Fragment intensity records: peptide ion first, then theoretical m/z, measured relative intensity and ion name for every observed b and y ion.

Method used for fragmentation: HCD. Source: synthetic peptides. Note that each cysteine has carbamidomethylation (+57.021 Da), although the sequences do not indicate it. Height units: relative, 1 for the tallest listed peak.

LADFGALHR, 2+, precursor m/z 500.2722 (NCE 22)
175.12[0.17] y1
185.13[0.59] b2
277.16[0.02] y5++
300.16[0.60] b3
312.18[0.19] y2
350.70[0.24] y6++
408.21[1.00] y7++
425.26[0.19] y3
443.73[0.67] y8++
447.22[0.09] b4
496.30[0.17] y4
504.25[0.07] b5
553.32[0.73] y5
575.28[0.08] b6
688.37[0.03] b7
700.39[0.36] y6
815.42[0.71] y7
825.43[0.07] b8
886.45[0.14] y8

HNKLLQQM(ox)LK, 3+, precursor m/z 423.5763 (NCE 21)
147.11[0.27] y1
247.15[0.18] b4++
252.11[0.09] b2
303.69[0.36] b5++
380.20[0.18] b3
407.23[0.09] y3
431.75[0.18] b7++
493.29[0.18] b4
505.27[0.18] b8++
509.31[0.09] y8++
535.29[0.36] y4
561.81[0.36] b9++
566.33[1.00] y9++
663.35[0.55] y5
776.43[0.18] y6

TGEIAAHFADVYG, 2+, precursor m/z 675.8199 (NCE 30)
159.08[0.13] b2
239.10[0.95] y2
288.12[0.28] b3
338.17[0.03] y3
401.20[0.05] b4
472.24[0.03] b5
507.24[0.25] b10++
543.28[0.06] b6
556.77[0.03] b11++
680.34[0.16] b7
827.40[0.14] b8
879.40[0.02] y8
898.44[0.11] b9
950.44[0.06] y9
1013.47[1.00] b10
1063.52[0.05] y10
1112.54[0.89] b11

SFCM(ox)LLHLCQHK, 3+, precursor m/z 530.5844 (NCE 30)
147.11[0.12] y1
235.11[0.13] b2
395.14[0.01] b3
411.71[0.06] y6++
468.25[0.04] y7++
524.79[0.06] y8++
572.26[0.08] y4
598.31[0.24] y9++
678.32[1.00] y10++
685.35[0.10] y5
751.86[0.10] y11++
822.40[0.14] y6
935.49[0.06] y7
1048.57[0.04] y8

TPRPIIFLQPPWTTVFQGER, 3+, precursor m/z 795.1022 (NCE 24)
361.18[0.01] y3
413.25[0.03] b7++
469.79[0.06] b8++
533.82[0.05] b9++
582.35[0.02] b10++
610.81[0.02] y10++
636.31[0.03] y5
659.33[1.00] y11++
678.43[0.05] b6
735.38[0.01] y6
825.50[0.10] b7
836.43[0.03] y7
937.47[0.03] y8
938.58[0.05] b8
1066.64[0.39] b9
1123.55[0.01] y9
1220.61[0.07] y10
1317.66[0.16] y11

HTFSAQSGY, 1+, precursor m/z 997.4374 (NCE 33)
182.08[0.04] y1
239.11[1.00] b2
326.13[0.06] y3
386.18[0.23] b3
454.19[0.08] y4
473.21[0.26] b4
525.23[0.05] y5
544.25[0.30] b5
612.26[0.03] y6
672.31[0.42] b6
759.33[0.24] y7
816.36[0.11] b8
860.38[0.02] y8

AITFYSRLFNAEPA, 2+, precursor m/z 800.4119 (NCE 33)
185.13[0.09] b2
187.11[1.00] y2
286.18[0.05] b3
316.15[0.01] y3
839.44[0.04] b7
952.53[0.03] b8
1004.52[0.03] y9
1099.59[0.05] b9
1167.58[0.04] y10
1213.64[0.04] b10
1284.67[0.06] b11
1314.65[0.02] y11
1413.72[0.42] b12
1415.70[0.03] y12

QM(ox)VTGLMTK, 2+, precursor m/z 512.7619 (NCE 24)
147.11[0.20] y1
248.16[0.24] y2
276.10[0.15] b2
375.21[0.07] y7++
379.20[0.29] y3
448.73[0.02] y8++
492.29[0.08] y4
549.31[0.68] y5
650.35[1.00] y6
749.42[0.81] y7
777.36[0.02] b7
896.46[0.08] y8

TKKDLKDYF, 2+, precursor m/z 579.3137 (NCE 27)
166.09[0.97] y1
230.15[0.44] b2
329.15[0.25] y2
358.24[0.03] b3
415.24[0.07] b7++
464.74[0.13] y7++
473.27[0.12] b4
496.77[0.87] b8++
528.79[0.18] y8++
572.27[0.10] y4
586.36[0.11] b5
685.36[0.17] y5
714.45[0.13] b6
800.38[0.30] y6
829.48[0.19] b7
928.48[1.00] y7

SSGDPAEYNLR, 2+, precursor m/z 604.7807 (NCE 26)
175.07[0.24] b2
175.12[0.02] y1
232.09[0.05] b3
288.20[0.02] y2
347.12[0.46] b4
402.25[0.05] y3
431.72[0.98] y7++
444.17[0.03] b5
489.24[0.08] y8++
515.21[0.04] b6
517.75[0.02] y9++
561.26[0.03] y10++
565.31[0.17] y4
644.25[0.05] b7
694.35[0.14] y5
765.39[0.13] y6
807.32[0.01] b8
862.44[1.00] y7
977.47[0.05] y8
1034.49[0.16] y9

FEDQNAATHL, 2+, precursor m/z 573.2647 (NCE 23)
269.16[0.09] y2
277.12[0.52] b2
370.21[0.10] y3
377.70[0.01] y7++
392.15[0.13] b3
435.21[0.05] y8++
441.25[0.24] y4
499.73[0.05] y9++
507.72[0.09] b9++
512.28[0.15] y5
520.20[0.07] b4
626.33[0.22] y6
634.25[0.04] b5
705.28[0.07] b6
754.38[0.13] y7
776.32[0.01] b7
869.41[1.00] y8
877.37[0.01] b8
998.45[0.15] y9

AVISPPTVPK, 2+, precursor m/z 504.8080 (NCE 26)
147.11[0.03] y1
171.11[0.45] b2
244.17[0.17] y2
284.20[0.19] b3
319.70[0.53] y6++
343.23[0.03] y3
363.21[0.04] y7++
371.23[0.12] b4
419.76[0.13] y8++
541.33[0.07] y5
638.39[0.92] y6
725.42[1.00] y7
765.45[0.05] b8
838.50[0.72] y8

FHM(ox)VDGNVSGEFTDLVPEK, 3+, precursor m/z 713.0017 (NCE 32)
147.11[0.11] y1
187.11[0.02] y3++
276.16[0.05] y2
285.13[0.10] b2
373.21[1.00] y3
409.17[0.05] b7++
432.17[0.08] b3
458.70[0.07] b8++
472.28[0.12] y4
502.22[0.03] b9++
530.73[0.01] b10++
531.24[0.07] b4
585.36[0.06] y5
595.25[0.03] b11++
646.27[0.07] b5
668.78[0.02] b12++
700.39[0.09] y6
703.29[0.04] b6
776.82[0.04] b14++
801.44[0.15] y7
817.33[0.39] b7
853.42[0.02] y16++
916.40[0.16] b8
948.50[0.14] y8
1003.43[0.04] b9
1060.45[0.04] b10
1077.55[0.02] y9
1134.57[0.11] y10
1189.49[0.07] b11
1221.60[0.08] y11

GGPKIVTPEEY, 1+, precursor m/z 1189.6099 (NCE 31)
182.08[0.02] y1
212.10[0.13] b3
311.12[0.01] y2
340.20[0.50] b4
453.28[1.00] b5
537.22[0.20] y4
552.35[0.79] b6
638.27[0.13] y5
653.40[0.83] b7
750.45[0.01] b8
879.49[0.04] b9
1008.54[0.07] b10
1075.57[0.04] y9